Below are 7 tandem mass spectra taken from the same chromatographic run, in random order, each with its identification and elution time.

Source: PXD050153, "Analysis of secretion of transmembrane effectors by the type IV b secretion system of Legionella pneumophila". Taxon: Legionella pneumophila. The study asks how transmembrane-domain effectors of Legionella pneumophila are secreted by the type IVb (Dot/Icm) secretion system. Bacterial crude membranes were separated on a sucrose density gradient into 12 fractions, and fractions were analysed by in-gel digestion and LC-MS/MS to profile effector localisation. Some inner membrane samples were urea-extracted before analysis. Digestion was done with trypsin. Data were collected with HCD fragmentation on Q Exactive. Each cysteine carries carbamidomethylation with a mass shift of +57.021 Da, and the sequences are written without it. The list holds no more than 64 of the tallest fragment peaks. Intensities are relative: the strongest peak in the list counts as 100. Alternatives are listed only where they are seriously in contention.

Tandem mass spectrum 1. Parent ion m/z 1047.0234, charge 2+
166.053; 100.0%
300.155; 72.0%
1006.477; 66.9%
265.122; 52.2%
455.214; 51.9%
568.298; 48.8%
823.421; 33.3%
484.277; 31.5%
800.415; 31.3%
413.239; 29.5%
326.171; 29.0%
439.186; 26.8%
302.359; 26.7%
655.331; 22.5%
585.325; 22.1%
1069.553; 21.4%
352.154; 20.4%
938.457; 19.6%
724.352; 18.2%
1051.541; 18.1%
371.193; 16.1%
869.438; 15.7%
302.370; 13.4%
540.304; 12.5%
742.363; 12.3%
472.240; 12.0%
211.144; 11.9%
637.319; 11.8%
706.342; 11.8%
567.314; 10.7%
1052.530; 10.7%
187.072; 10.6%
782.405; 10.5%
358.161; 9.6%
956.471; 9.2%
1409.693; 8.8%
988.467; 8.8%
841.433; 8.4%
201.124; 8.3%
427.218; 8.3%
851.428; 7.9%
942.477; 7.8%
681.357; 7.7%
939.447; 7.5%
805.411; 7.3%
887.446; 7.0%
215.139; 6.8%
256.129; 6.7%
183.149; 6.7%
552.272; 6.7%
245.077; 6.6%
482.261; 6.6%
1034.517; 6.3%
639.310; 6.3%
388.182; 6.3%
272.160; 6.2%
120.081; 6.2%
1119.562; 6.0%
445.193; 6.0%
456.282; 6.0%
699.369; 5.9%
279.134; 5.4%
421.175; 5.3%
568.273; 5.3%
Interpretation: DAIIATNTSSIPLDEISSVM(ox), 99%
Assignments:
m/z 166.053: y1
m/z 300.155: b3
m/z 1006.477: y9
m/z 265.122: y2
m/z 455.214: PLDE internal
m/z 568.298: PLDEI internal
m/z 484.277: b5
m/z 800.415: b8
m/z 413.239: b4
m/z 326.171: PLD internal
m/z 439.186: y4
m/z 655.331: PLDEIS internal
m/z 585.325: b6
m/z 1069.553: b11-H2O
m/z 352.154: y3
m/z 869.438: b9-H2O
m/z 211.144: IP internal
m/z 567.314: b6-H2O
m/z 187.072: b2
m/z 782.405: b8-H2O
m/z 358.161: LDE internal
m/z 956.471: b10-H2O
m/z 988.467: y9-H2O
m/z 201.124: y2-CH4SO
m/z 942.477: y9-CH4SO
m/z 681.357: b7-H2O
m/z 887.446: b9
m/z 183.149: IP-CO internal
m/z 552.272: y5
m/z 245.077: DE internal
m/z 388.182: ATNT internal
m/z 272.160: a3
m/z 1119.562: y10
m/z 445.193: DEIS internal
m/z 456.282: a5
m/z 699.369: b7
m/z 421.175: y4-H2O
RT: 45.9 min

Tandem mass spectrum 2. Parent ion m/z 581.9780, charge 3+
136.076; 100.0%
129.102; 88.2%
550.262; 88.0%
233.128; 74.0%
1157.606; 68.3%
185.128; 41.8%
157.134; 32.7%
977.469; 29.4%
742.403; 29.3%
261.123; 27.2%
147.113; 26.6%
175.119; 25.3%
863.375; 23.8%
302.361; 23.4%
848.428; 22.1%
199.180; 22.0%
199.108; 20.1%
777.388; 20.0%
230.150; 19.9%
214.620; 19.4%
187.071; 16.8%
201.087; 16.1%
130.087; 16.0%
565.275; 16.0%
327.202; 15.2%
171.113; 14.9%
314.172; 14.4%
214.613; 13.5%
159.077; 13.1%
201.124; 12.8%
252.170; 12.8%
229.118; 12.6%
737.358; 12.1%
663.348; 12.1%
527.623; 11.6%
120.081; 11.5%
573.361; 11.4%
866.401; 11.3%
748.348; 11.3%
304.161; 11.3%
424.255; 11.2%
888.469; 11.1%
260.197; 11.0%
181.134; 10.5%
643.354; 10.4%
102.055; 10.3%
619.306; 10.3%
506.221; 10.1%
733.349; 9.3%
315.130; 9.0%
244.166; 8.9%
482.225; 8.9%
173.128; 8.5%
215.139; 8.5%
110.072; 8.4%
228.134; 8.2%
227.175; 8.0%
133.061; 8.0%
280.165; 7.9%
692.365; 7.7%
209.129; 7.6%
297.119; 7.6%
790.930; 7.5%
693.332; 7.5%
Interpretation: YPPTKPATGEQ(deam)AELIK, 95%
Assignments:
m/z 136.076: Y immonium
m/z 129.102: y1-H2O
m/z 233.128: a2
m/z 1157.606: y11
m/z 742.403: y14++
m/z 261.123: b2
m/z 147.113: y1
m/z 130.087: y1-NH3
m/z 327.202: PTK internal
m/z 314.172: AEL internal
m/z 527.623: y15+++
m/z 573.361: y5
m/z 424.255: PPTK internal
m/z 888.469: y8
m/z 260.197: y2
m/z 643.354: y12++
m/z 102.055: E immonium
m/z 790.930: y15++
RT: 22.0 min

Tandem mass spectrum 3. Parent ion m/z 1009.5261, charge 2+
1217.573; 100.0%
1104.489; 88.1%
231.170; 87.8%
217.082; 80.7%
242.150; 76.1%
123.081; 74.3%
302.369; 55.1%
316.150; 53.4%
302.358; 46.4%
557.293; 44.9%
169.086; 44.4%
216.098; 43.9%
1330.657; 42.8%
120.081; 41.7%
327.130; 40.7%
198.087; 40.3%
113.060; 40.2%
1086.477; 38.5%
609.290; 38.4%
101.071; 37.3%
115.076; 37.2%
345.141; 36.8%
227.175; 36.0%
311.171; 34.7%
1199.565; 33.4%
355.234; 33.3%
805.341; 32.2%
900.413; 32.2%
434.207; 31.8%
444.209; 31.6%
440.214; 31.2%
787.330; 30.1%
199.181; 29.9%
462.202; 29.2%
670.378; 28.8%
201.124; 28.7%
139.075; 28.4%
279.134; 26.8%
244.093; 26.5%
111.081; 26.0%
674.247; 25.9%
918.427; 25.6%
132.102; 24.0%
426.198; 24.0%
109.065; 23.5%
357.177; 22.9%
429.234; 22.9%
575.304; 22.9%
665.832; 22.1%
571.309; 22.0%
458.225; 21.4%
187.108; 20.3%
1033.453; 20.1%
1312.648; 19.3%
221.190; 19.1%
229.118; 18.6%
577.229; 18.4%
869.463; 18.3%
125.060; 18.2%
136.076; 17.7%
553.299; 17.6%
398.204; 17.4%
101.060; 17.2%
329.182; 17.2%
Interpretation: SGM(ox)GIDDLLDAILLQSEVL, 99%
Assignments:
m/z 1217.573: b12
m/z 1104.489: b11
m/z 231.170: y2
m/z 316.150: SEV internal
m/z 557.293: y5-H2O
m/z 1330.657: b13
m/z 327.130: QSE-H2O internal
m/z 1086.477: b11-H2O
m/z 101.071: Q immonium
m/z 345.141: QSE internal
m/z 311.171: LQS-H2O internal
m/z 1199.565: b12-H2O
m/z 355.234: LLQ internal
m/z 805.341: b8
m/z 900.413: b9-H2O
m/z 434.207: a5
m/z 444.209: QSEV internal
m/z 787.330: b8-H2O
m/z 462.202: b5
m/z 670.378: y6-H2O
m/z 674.247: b7-H2O
m/z 918.427: b9
m/z 132.102: y1
m/z 429.234: y4-H2O
m/z 575.304: y5
m/z 458.225: LQSE internal
m/z 1033.453: b10
m/z 1312.648: b13-H2O
m/z 577.229: b6
m/z 398.204: b5-CH4SO
m/z 329.182: LQS internal
RT: 51.0 min

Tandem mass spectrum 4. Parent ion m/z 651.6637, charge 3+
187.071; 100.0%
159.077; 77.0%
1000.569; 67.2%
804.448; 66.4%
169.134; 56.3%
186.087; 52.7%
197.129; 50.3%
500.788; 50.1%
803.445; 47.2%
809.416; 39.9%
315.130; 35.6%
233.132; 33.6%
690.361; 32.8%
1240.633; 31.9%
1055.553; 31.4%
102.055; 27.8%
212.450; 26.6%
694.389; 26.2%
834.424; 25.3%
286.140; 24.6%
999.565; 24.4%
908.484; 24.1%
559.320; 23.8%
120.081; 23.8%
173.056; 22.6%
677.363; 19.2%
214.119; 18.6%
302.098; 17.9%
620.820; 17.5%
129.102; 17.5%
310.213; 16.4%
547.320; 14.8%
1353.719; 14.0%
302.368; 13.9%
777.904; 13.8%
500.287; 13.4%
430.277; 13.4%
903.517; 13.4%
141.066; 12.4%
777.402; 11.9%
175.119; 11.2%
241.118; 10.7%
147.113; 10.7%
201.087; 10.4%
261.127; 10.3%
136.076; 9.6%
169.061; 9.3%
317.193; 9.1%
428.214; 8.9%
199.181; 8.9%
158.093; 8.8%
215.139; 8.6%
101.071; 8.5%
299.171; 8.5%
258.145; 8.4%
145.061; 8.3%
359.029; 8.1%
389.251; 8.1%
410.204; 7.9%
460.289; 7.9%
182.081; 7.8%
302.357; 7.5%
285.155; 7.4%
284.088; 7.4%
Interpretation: DAVNAELGQFVDFSANKK, 99%
Assignments:
m/z 187.071: b2
m/z 159.077: a2
m/z 809.416: y7
m/z 315.130: NAE internal
m/z 1240.633: y11
m/z 1055.553: y9
m/z 102.055: E immonium
m/z 694.389: y6
m/z 834.424: y15++
m/z 286.140: b3
m/z 908.484: y8
m/z 120.081: F immonium
m/z 677.363: y12++
m/z 620.820: y11++
m/z 129.102: y1-H2O
m/z 547.320: y5
m/z 1353.719: y12
m/z 777.904: y14++ isotope
m/z 777.402: y14++
m/z 147.113: y1
m/z 169.061: b2-H2O
m/z 428.214: NAEL internal
m/z 101.071: Q immonium
m/z 299.171: LGQ internal
m/z 258.145: a3
m/z 389.251: y3
m/z 460.289: y4
m/z 285.155: AVN internal
RT: 39.8 min

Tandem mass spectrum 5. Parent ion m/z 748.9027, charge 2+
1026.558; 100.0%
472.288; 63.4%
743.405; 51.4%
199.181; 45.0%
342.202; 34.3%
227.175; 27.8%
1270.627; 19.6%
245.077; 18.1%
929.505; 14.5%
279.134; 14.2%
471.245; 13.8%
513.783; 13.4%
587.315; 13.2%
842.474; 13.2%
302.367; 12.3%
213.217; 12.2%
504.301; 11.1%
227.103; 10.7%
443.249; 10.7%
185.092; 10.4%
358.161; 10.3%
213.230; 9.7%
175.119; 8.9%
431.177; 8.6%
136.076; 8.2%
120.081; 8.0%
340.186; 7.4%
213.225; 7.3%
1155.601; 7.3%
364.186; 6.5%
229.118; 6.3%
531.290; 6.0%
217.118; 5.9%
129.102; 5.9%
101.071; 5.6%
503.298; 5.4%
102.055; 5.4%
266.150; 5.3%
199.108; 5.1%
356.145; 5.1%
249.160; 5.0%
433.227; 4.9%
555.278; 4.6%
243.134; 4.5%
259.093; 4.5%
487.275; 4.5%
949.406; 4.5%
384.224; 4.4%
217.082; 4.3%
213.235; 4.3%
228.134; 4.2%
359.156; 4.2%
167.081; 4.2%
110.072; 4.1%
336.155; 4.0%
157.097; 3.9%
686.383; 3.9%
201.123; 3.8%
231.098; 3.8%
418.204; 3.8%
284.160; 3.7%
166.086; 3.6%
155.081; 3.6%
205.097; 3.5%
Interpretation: LLDEPSVGVDPISR, 99%
Assignments:
m/z 1026.558: y10
m/z 472.288: y4
m/z 743.405: y7
m/z 199.181: a2
m/z 342.202: b3
m/z 227.175: b2
m/z 1270.627: y12
m/z 245.077: DE internal
m/z 929.505: y9
m/z 471.245: b4
m/z 513.783: y10++
m/z 587.315: y5
m/z 842.474: y8
m/z 227.103: EP internal
m/z 443.249: a4
m/z 185.092: PS internal
m/z 358.161: LDE internal
m/z 175.119: y1
m/z 1155.601: y11
m/z 229.118: LD internal
m/z 129.102: VG-CO internal
m/z 102.055: E immonium
m/z 266.150: PSV-H2O internal
m/z 199.108: EP-CO internal
m/z 555.278: PSVGVD internal
m/z 217.082: DE-CO internal
m/z 167.081: PS-H2O internal
m/z 157.097: VG internal
m/z 686.383: y6
m/z 201.123: IS internal
m/z 284.160: PSV internal
RT: 32.1 min

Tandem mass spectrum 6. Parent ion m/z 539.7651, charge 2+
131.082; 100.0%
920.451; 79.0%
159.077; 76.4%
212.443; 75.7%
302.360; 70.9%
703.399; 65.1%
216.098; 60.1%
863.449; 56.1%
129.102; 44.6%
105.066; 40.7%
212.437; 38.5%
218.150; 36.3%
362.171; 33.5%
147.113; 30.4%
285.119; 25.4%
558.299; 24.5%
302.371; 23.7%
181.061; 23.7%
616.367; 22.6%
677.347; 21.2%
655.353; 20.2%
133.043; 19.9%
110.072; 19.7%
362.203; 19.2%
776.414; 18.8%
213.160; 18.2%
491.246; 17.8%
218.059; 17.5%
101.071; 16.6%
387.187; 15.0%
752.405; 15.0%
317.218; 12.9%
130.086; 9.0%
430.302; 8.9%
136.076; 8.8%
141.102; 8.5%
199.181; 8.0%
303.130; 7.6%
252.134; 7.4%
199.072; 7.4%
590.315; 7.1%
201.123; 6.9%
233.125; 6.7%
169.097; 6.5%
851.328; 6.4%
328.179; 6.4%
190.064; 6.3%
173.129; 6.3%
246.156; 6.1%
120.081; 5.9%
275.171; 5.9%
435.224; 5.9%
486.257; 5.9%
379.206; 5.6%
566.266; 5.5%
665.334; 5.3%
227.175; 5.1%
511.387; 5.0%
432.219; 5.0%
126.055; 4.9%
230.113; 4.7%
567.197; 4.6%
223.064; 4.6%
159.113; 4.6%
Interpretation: SAGCSGQ(deam)LVAK, 98%
Assignments:
m/z 131.082: a2
m/z 920.451: y9
m/z 159.077: b2
m/z 703.399: y7
m/z 216.098: b3
m/z 129.102: y1-H2O
m/z 218.150: y2
m/z 147.113: y1
m/z 616.367: y6
m/z 133.043: C(cam) immonium
m/z 387.187: SGQ(deam)L internal
m/z 317.218: y3
m/z 130.086: y1-NH3
m/z 430.302: y4
m/z 201.123: y2-NH3
m/z 432.219: y8++
RT: 12.1 min

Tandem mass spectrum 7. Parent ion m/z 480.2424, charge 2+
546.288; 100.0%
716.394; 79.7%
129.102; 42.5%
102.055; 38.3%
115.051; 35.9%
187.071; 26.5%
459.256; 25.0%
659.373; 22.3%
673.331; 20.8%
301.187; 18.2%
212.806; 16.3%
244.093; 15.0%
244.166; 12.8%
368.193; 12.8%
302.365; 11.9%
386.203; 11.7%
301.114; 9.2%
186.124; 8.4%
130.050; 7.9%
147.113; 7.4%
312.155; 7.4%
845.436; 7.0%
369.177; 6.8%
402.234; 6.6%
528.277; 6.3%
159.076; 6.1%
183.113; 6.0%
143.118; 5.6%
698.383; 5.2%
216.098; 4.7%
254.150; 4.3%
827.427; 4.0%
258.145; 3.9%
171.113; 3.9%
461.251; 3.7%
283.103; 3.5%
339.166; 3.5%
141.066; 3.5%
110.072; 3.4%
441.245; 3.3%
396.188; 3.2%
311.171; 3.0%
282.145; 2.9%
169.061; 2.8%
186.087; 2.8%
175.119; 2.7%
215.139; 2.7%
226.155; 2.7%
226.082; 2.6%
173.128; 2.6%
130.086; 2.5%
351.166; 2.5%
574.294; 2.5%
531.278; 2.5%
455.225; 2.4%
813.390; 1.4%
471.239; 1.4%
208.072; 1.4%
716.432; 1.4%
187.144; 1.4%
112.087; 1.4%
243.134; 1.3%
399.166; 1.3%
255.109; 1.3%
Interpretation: GGEGLSGTGPK, 99%
Assignments:
m/z 546.288: y6
m/z 716.394: y8
m/z 129.102: y1-H2O
m/z 102.055: E immonium
m/z 115.051: b2
m/z 187.071: GE internal
m/z 459.256: y5
m/z 659.373: y7
m/z 301.187: y3
m/z 244.093: b3
m/z 244.166: y2
m/z 301.114: b4
m/z 147.113: y1
m/z 845.436: y9
m/z 402.234: y4
m/z 528.277: y6-H2O
m/z 159.076: GT internal
m/z 143.118: GL-CO internal
m/z 698.383: y8-H2O
m/z 216.098: a3
m/z 827.427: y9-H2O
m/z 258.145: GLS internal
m/z 171.113: GL internal
m/z 283.103: b4-H2O
m/z 141.066: GT-H2O internal
m/z 441.245: y5-H2O
m/z 396.188: b5-H2O
m/z 169.061: GE-H2O internal
m/z 226.155: y2-H2O
m/z 226.082: b3-H2O
m/z 130.086: y1-NH3
m/z 471.239: parent-H2O++
RT: 10.0 min